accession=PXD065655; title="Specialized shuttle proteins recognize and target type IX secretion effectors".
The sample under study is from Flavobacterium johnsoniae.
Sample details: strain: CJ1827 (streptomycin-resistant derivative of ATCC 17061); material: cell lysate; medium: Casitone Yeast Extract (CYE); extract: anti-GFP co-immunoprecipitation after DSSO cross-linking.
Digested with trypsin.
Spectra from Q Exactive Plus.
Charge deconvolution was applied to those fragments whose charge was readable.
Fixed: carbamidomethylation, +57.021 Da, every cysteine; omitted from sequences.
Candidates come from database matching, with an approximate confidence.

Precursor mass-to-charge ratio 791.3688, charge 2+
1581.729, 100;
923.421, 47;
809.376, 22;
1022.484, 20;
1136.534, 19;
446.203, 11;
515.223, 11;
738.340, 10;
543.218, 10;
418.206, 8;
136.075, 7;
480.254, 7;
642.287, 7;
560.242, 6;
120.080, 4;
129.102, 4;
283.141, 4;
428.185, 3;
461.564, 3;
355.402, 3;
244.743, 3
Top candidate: KN[Ammonia-loss]GYNVNAEESAFR
Reliability: favoured
Peak identities:
1581.729, 100 (prec);
923.421, 47 (y(8));
809.376, 22 (y(7));
1022.484, 20 (y(9));
1136.534, 19 (y(10));
446.203, 11 (b(4));
515.223, 11 (?);
738.340, 10 (y(6));
543.218, 10 (b(5)-NH3);
418.206, 8 (a(4));
136.075, 7 (Y immonium);
480.254, 7 (y(4));
642.287, 7 (b(6)-NH3);
560.242, 6 (b(5));
120.080, 4 (F immonium);
129.102, 4 (?);
283.141, 4 (b(3));
428.185, 3 (b(4)-H2O);
461.564, 3 (?);
355.402, 3 (?);
244.743, 3 (?)